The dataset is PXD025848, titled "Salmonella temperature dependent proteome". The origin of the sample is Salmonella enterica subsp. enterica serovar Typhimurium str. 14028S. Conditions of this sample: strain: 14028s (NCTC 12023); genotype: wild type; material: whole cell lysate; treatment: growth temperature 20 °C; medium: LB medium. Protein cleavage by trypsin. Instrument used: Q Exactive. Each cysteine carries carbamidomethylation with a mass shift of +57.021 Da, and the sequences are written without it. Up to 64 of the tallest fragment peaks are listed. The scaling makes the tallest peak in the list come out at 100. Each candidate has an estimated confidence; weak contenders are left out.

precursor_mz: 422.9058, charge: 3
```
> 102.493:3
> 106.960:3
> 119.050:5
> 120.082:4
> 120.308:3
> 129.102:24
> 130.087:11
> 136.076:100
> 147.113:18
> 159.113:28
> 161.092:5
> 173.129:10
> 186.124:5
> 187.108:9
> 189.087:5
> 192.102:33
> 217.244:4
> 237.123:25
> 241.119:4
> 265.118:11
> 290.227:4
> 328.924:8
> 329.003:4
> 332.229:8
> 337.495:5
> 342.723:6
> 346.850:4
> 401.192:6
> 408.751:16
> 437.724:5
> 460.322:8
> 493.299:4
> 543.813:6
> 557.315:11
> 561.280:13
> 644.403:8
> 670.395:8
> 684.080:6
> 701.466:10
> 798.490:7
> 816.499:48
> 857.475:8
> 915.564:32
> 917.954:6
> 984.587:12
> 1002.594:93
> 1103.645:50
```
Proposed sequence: YTSVDQLKGKK, probability 0.99
Mass error: -1.9 ppm
Matched intensity: 76%
Backbone bonds with an ion: 8 of 10
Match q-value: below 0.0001
Observed mass: 1265.696 Da
Annotation:
129.102: y1-H2O
130.087: y1-NH3
136.076: Imm-Y
147.113: y1
159.113: internal-SV-CO
161.092: internal-TS-CO
186.124: internal-KG
187.108: internal-SV
189.087: internal-TS
237.123: a2
265.118: b2
332.229: y3
342.723: y6-NH3(2+)
408.751: y7(2+)
460.322: y4
543.813: y10-NH3(2+)
701.466: y6
798.490: y7-H2O
816.499: y7
915.564: y8
984.587: y9-H2O
1002.594: y9
1103.645: y10